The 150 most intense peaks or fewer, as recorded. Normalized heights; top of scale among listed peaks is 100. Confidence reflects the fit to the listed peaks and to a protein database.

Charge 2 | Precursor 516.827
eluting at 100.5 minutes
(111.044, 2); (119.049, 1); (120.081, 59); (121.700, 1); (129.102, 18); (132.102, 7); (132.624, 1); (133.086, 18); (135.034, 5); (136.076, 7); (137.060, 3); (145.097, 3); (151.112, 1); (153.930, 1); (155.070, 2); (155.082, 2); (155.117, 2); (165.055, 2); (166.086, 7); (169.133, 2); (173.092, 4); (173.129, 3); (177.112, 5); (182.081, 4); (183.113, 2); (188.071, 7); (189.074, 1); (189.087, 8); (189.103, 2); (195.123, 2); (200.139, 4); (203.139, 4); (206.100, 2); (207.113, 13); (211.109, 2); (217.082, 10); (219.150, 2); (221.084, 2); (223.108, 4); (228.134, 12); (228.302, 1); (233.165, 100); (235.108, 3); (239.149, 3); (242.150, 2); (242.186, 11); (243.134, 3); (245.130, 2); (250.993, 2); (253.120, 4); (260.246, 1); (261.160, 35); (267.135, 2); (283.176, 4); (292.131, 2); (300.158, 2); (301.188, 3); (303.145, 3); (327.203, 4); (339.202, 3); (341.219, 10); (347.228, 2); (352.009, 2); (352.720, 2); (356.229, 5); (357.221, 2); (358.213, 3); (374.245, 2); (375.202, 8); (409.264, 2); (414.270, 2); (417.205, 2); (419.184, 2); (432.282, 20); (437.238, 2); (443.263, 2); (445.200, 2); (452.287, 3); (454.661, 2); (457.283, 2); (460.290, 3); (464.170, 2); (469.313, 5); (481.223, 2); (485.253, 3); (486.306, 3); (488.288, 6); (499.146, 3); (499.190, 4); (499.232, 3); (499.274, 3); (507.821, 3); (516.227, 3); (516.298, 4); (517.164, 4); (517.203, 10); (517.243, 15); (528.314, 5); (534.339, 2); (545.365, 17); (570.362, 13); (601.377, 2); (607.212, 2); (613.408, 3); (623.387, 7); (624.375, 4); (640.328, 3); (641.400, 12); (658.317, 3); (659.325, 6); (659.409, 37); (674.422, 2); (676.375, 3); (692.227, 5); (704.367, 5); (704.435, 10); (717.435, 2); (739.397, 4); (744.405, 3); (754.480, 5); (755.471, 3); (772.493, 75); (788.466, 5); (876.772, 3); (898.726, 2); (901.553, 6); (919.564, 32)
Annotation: 132.102 y1 +L, 203.139 y2 +A, 432.282 y4 +KT, 545.365 y5 +L, 659.409 y6 +N, 772.493 y7 +L, 919.564 y8 +F, 261.160 b2 +IF, 374.245 b3 +L, 488.288 b4 +N, 601.377 b5 +L, 901.553 b8 +KTA, 414.270 y4-H2O, 641.400 y6-H2O, 754.480 y7-H2O, 755.471 y7-NH3, 233.165 a2, 460.290 a4, 507.821 parent-H2O++, 145.097 int. TA-CO, 155.082 int. TA-H2O, 173.092 int. TA, 200.139 int. LN-CO, 228.134 int. LN, 242.186 int. LK, 283.176 int. KTA-H2O, 301.188 int. KTA, 341.219 int. LNL, 356.229 int. NLK, 375.202 int. FLN, 469.313 int. LNLK, 120.081 immonium F
Call: IFLNLKTAL
Posterior probability: 99%
Modified residues: none
Chemical formula: C50H85N11O12
Explained intensity: 58%
Protein match: Kinetochore protein Nuf2 (NUF2, Q9BZD4)
Protein positions: 422-430
Organism: Homo sapiens
Residues whose order the peaks leave open: K6-T7

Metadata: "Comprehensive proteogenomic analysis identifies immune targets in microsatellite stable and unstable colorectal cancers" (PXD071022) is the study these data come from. Species of origin: Homo sapiens. Experimental condition: material: primary tumor tissue (sigmoid colon); clinical group: colon adenocarcinoma; extract: HLA class I peptides (W6/32 immunoprecipitation). Keep in mind that nobody digested this sample with a protease before measuring it. Measurements were performed with Orbitrap Ascend as the instrument.